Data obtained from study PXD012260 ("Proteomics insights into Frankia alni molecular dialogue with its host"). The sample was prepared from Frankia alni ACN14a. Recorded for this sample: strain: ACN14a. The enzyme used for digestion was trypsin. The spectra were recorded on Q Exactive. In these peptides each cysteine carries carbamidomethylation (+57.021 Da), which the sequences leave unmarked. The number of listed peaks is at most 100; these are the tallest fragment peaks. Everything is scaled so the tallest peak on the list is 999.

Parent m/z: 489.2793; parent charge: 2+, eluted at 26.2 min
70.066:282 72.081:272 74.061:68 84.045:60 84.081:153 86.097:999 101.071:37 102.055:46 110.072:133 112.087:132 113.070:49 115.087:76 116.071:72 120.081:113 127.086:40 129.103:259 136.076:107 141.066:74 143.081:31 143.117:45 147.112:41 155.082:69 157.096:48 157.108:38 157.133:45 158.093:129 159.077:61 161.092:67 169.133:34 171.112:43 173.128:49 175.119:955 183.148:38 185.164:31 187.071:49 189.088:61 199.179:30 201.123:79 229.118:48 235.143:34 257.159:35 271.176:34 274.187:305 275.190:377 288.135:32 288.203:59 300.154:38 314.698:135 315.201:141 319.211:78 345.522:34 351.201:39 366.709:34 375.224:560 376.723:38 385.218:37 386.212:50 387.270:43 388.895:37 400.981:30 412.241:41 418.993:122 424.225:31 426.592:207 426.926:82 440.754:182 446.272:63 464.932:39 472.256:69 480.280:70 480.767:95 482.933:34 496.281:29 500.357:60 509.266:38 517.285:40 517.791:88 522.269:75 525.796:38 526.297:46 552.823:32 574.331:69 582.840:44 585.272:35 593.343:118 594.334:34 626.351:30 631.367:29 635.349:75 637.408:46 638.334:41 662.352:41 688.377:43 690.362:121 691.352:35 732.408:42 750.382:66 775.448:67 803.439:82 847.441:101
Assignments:
y1	175.119
y2	288.203
y4	446.272
y5	593.343
y6^2	375.224
b2	229.118
b3	385.218
b6	690.362
b7	803.439
y1-H2O	157.108
y1-NH3	158.093
y2-NH3	271.176
y6-NH3	732.408
y6-NH3^2	366.709
y7-NH3	847.441
y7-NH3^2	424.225
a2	201.123
a7	775.448
prec-H2O^2	480.280
prec-NH3^2	480.767
L/I immonium	86.097
R-NH3 immonium	112.087
F immonium	120.081
Putative IDs: {"IDRFSALR": "confident"}
PTMs: none
Mass error: -1.4 ppm
Explained intensity: 41%
Precursor neutral mass: 976.544 Da
Order not shown by the fragments: I1-D2, S5-A6